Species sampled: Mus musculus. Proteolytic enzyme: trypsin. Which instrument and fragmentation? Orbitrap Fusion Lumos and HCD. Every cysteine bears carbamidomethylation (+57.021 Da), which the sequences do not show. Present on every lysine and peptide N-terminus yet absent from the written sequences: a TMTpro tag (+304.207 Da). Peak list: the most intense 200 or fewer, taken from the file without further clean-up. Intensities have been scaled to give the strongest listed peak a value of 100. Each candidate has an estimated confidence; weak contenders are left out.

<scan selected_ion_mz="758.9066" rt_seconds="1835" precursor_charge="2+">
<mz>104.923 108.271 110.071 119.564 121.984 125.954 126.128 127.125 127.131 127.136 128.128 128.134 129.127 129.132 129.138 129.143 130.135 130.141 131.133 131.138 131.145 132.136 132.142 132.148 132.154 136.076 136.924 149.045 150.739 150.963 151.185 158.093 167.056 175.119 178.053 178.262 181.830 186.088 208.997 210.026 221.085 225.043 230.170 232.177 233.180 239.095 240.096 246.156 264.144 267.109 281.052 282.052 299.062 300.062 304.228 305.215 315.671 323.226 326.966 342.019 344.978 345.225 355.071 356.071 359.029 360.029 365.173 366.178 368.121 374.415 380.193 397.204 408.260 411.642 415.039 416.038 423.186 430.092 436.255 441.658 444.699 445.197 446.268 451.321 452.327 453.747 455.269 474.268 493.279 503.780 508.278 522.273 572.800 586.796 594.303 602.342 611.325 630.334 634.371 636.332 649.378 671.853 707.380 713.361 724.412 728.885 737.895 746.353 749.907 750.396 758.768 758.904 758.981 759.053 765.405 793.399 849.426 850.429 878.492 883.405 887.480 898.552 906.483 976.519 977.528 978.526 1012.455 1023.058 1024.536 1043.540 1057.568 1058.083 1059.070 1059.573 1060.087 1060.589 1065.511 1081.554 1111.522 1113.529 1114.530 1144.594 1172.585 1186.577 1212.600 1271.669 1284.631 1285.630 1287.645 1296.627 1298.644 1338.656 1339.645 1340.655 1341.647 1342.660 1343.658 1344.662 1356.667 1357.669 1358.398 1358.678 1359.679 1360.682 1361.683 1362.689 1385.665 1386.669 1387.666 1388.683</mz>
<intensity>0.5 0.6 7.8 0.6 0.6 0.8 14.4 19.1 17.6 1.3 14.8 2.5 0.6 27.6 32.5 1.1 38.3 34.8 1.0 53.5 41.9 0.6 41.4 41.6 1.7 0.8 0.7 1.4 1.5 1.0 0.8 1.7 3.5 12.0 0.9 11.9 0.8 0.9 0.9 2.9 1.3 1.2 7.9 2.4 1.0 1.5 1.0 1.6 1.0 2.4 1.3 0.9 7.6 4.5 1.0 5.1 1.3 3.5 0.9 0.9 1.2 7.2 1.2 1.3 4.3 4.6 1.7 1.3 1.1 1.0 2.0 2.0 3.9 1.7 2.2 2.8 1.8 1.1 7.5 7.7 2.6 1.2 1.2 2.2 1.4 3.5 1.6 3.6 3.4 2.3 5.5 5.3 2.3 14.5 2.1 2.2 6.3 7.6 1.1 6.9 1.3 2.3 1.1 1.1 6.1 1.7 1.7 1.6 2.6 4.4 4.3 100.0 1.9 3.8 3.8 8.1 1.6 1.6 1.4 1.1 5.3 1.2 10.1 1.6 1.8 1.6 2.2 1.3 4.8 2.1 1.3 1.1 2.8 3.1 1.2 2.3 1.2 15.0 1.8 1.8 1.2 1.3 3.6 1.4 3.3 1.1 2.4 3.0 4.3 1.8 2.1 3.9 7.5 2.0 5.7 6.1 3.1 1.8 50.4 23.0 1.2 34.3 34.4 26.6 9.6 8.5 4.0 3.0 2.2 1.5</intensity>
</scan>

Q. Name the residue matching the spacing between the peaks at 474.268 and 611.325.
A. Peak-to-peak difference 137.057; matches histidine (H), residue mass 137.059.

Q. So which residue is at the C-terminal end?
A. Arginine [R].

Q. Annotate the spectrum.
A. 175.12 (y1 +R), 246.16 (y2 +A), 345.23 (y3 +V), 474.27 (y4 +E), 611.33 (y5 +H), 724.41 (y6 +L), 887.48 (y7 +Y), 1024.54 (y8 +H), 1081.55 (y9 +G), 436.26 (b1 +M), 493.28 (b2 +G), 630.33 (b3 +H), 793.40 (b4 +Y), 906.48 (b5 +L), 453.75 (b5++), 1043.54 (b6 +H), 522.27 (b6++), 1172.59 (b7 +E), 586.80 (b7++), 1271.67 (b8 +V), 636.33 (b8++), 671.85 (b9++ +A), 158.09 (y1-NH3), 594.30 (y5-NH3), 707.38 (y6-NH3), 408.26 (a1), 602.34 (a3), 765.41 (a4), 878.49 (a5), 1144.59 (a7), 749.91 (precursor-H2O++), 750.40 (precursor-NH3++), 758.90 (precursor++), 366.18 (internal-HEV), 380.19 (internal-LHE), 110.07 (imm H), 136.08 (imm Y), 305.22 (intact tag), 126.13 (reporter), 127.13 (reporter), 127.13 (reporter), 127.14 (reporter), 128.13 (reporter), 128.13 (reporter), 129.13 (reporter), 129.13 (reporter), 129.14 (reporter), 129.14 (reporter), 130.14 (reporter), 130.14 (reporter), 131.13 (reporter), 131.14 (reporter), 131.15 (reporter), 132.14 (reporter), 132.14 (reporter), 132.15 (reporter), 132.15 (reporter)

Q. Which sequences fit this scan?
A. MGHYLHEVAR
ID confidence: very strong, 99%
Runners-up: none in contention

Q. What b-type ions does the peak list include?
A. b1, b2, b3, b4, b5, b6, b7, b8 and b9.